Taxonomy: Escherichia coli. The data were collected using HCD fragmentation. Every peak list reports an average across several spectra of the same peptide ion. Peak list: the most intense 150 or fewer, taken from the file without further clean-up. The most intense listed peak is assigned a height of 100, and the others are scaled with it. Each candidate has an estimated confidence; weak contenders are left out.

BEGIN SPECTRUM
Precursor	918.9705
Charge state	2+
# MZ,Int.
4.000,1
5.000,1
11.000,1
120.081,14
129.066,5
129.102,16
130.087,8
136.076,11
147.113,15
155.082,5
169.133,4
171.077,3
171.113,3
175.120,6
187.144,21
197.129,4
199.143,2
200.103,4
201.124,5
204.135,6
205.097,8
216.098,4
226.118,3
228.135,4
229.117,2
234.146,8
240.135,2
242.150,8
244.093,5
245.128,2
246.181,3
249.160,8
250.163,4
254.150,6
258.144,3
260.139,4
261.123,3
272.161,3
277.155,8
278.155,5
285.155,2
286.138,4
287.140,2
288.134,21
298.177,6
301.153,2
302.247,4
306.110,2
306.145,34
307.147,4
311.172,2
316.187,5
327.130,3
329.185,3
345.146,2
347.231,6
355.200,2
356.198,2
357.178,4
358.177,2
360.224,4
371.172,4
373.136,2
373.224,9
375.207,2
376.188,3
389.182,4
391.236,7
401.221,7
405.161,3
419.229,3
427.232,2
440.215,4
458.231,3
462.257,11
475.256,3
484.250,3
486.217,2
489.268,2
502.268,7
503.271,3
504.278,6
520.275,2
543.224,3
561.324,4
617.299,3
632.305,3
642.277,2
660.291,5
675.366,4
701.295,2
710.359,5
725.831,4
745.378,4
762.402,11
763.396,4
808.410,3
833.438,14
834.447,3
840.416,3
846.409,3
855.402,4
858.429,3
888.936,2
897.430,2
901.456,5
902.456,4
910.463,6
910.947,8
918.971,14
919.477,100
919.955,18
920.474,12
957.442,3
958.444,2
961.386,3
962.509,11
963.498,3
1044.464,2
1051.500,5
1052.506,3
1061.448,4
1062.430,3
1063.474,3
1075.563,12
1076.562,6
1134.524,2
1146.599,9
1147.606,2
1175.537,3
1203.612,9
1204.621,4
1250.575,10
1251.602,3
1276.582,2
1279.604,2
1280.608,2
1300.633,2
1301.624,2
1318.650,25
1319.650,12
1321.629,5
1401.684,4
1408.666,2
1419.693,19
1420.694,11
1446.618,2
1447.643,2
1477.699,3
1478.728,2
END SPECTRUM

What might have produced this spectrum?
{"FGTLTNGALEASNVDLSK": 0.99}

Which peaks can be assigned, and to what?
imm. F: 120.081
y1-H2O: 129.102
y1-NH3: 130.087
y1: 147.113
b2: 205.097
y2: 234.146
internal-GAL: 242.150
internal-GTL-H2O: 254.150
internal-GTL: 272.161
a3: 278.155
b3-H2O: 288.134
internal-TLT-H2O: 298.177
internal-SNV: 301.153
b3: 306.145
b3 isotope: 307.147
internal-LTN-H2O: 311.172
internal-TLT: 316.187
internal-LTN: 329.185
y3: 347.231
internal-NGAL: 356.198
a4: 391.236
b4-H2O: 401.221
b4: 419.229
y4: 462.257
b5-H2O: 502.268
b5-H2O isotope: 503.271
b5: 520.275
y5: 561.324
b6-NH3: 617.299
y6: 675.366
y16-NH3++: 808.410
y8: 833.438
y8 isotope: 834.447
b9-NH3: 858.429
parent-NH3++: 910.463
parent++: 918.971
y11: 1146.599
y11 isotope: 1147.606
y12: 1203.612
y12 isotope: 1204.621
y13-NH3: 1300.633
y13-NH3 isotope: 1301.624
y14-NH3: 1401.684

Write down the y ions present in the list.
y1, y2, y3, y4, y5, y6, y8, y11 and y12.

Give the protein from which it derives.
Flagellar hook protein FlgE (flgE, P75937), residues 352 to 369.